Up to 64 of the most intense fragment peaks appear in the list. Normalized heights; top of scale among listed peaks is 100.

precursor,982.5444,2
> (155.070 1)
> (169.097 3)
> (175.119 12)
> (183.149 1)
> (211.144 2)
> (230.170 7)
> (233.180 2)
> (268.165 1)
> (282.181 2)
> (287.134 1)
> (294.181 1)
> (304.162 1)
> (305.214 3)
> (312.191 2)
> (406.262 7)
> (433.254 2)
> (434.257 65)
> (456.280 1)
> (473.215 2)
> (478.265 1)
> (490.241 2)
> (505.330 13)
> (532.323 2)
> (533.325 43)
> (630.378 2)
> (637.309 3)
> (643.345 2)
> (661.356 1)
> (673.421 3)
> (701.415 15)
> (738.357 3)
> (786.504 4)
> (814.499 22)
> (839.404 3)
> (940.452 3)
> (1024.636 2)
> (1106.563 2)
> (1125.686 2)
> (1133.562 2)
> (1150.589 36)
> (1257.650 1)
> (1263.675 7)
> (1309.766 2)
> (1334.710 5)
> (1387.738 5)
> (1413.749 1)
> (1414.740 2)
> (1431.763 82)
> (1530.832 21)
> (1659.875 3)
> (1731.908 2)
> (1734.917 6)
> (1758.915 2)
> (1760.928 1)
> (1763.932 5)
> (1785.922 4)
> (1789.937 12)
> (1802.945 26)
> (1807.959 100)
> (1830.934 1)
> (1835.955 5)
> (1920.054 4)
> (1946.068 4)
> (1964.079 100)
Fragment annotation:
175.119	y1
304.162	y2
490.241	y3
637.309	y4
738.357	y5
839.404	y6
940.452	y7
1150.589	y9
1263.675	y10
1334.710	y11
1431.763	y12
1530.832	y13
434.257	b1
533.325	b2
630.378	b3
701.415	b4
814.499	b5
1024.636	b7
1125.686	b8
287.134	y2-NH3
473.215	y3-NH3
1133.562	y9-NH3
1413.749	y12-H2O
1414.740	y12-NH3
1309.766	b10-H2O
406.262	a1
505.330	a2
673.421	a4
786.504	a5
1964.079	precursor
169.097	internal PA
183.149	internal LP-CO
211.144	internal LP
268.165	internal VPA
282.181	internal PAL
294.181	internal PIT-H2O
312.191	internal PIT
661.356	internal PITTTF
305.214	whole tag
Candidate: (tmtpro)-EVPALPITTTFWER
Reliability: very high, 99%
Modifications: a TMTpro tag on the N-terminus
Chemical formula: C86[13C]7H143N19[15N]2O25
Precursor mass error: +0.1 ppm
Matched intensity: 70%
Order not shown by the fragments: P6-I7

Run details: The specimen is from Python bivittatus. Conditions of this sample: material: heart ventricle tissue; mixed: pooled feeding timepoints (TMT multiplex). The proteins underwent trypsin digestion. Analysis was carried out on Q Exactive HF-X. Fragments with a clear isotope pattern were recalculated as singly charged ions.